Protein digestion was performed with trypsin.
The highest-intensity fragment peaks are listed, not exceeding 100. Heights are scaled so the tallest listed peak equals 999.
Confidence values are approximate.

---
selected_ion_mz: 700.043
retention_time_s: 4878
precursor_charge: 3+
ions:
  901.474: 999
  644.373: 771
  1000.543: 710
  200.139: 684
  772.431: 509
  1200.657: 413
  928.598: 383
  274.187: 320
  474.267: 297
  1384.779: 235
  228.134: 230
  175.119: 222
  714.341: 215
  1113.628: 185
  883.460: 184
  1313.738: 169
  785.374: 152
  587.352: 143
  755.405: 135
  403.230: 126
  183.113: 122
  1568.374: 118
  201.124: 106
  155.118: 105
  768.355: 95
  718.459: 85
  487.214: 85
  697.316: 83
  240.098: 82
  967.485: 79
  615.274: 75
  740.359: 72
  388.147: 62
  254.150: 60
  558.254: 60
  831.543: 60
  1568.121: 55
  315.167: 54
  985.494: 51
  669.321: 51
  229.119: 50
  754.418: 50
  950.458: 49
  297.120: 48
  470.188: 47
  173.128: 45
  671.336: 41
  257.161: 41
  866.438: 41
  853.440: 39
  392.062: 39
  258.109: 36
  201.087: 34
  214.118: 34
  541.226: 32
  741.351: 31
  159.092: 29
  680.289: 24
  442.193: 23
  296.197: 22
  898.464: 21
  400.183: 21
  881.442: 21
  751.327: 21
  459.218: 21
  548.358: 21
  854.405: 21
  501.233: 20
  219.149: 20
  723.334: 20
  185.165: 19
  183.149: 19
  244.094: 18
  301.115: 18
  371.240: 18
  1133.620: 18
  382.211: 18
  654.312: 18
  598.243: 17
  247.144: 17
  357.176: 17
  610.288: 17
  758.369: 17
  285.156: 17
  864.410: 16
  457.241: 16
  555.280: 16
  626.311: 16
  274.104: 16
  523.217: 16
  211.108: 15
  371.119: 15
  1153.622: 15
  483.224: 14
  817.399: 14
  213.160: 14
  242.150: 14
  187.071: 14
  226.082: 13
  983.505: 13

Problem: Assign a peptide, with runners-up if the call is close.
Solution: NISGENVALSLVEQGLAEVR (almost certain)

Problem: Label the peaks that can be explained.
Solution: 901.474 -> y8, 644.373 -> y6, 1000.543 -> y9, 200.139 -> a2, 772.431 -> y7, 1200.657 -> y11, 274.187 -> y2, 474.267 -> y4, 1384.779 -> y13, 228.134 -> b2, 175.119 -> y1, 714.341 -> b7, 1113.628 -> y10, 883.460 -> y8-H2O, 1313.738 -> y12, 785.374 -> b8, 587.352 -> y5, 755.405 -> y7-NH3, 403.230 -> y3, 183.113 -> internal-IS-H2O, 201.124 -> internal-IS, 768.355 -> b8-NH3, 697.316 -> b7-NH3, 240.098 -> internal-EQ-H2O, 967.485 -> b10-H2O, 615.274 -> b6, 388.147 -> internal-SGEN, 315.167 -> b3, 985.494 -> b10, 229.119 -> internal-VE, 754.418 -> y7-H2O, 173.128 -> internal-IS-CO, 257.161 -> y2-NH3, 258.109 -> internal-EQ, 201.087 -> internal-AE, 214.118 -> internal-NV, 898.464 -> b9, 400.183 -> internal-GENV, 881.442 -> b9-NH3, 501.233 -> b5, 185.165 -> internal-LV-CO, 244.094 -> internal-EN, 301.115 -> internal-GEN, 598.243 -> b6-NH3, 357.176 -> internal-VEQ, 285.156 -> internal-NVA, 457.241 -> y4-NH3, 274.104 -> internal-SGE, 211.108 -> b2-NH3, 483.224 -> b5-H2O, 213.160 -> internal-LV, 242.150 -> internal-GLA, 187.071 -> internal-GE, 226.082 -> internal-EN-H2O

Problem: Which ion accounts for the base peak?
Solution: m/z 901.474, ion y8, the last 8 residues (EQGLAEVR), charge 1+.